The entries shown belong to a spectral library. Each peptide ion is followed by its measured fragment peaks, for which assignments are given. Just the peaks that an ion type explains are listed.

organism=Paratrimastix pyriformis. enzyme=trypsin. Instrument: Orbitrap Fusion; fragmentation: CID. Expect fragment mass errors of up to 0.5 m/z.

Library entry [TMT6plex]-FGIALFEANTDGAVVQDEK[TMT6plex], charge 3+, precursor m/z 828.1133
• 376.24 ... 182 "y1"
• 505.41 ... 171 "y2"
• 547.28 ... 92 "b3"
• 620.28 ... 350 "y3"
• 724.35 ... 168 "b12-H2O++"
• 731.49 ... 210 "b5"
• 732.34 ... 75 "b5 iso1"
• 733.41 ... 487 "b12++"
• 748.36 ... 740 "y4"
• 749.47 ... 102 "y4 iso1"
• 768.69 ... 823 "b13++"
• 818.43 ... 194 "b14++"
• 847.59 ... 999 "y5"
• 867.93 ... 365 "b15++"
• 878.45 ... 330 "b6"
• 946.54 ... 286 "y6"
• 989.56 ... 92 "b7-H2O or b17++"
• 1007.58 ... 157 "b7"
• 1053.87 ... 121 "y18++ or b18++"
• 1074.63 ... 118 "y8"
• 1078.56 ... 222 "b8"
• 1189.64 ... 85 "y9"
• 1192.72 ... 135 "b9"
Confidence in the match: secure, 99%

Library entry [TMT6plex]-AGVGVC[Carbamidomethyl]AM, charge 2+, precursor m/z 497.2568
• 150.09 ... 225 "y1"
• 221.11 ... 293 "y2"
• 301.29 ... 28 "b1"
• 381.13 ... 771 "y3"
• 457.27 ... 148 "b3"
• 480.22 ... 40 "y4"
• 488.24 ... 369 "parent-H2O++"
• 514.36 ... 61 "b4"
• 613.36 ... 999 "b5"
• 773.29 ... 594 "b6"
• 774.43 ... 27 "b6 iso1"
• 844.50 ... 727 "b7"
Confidence in the match: secure, 99%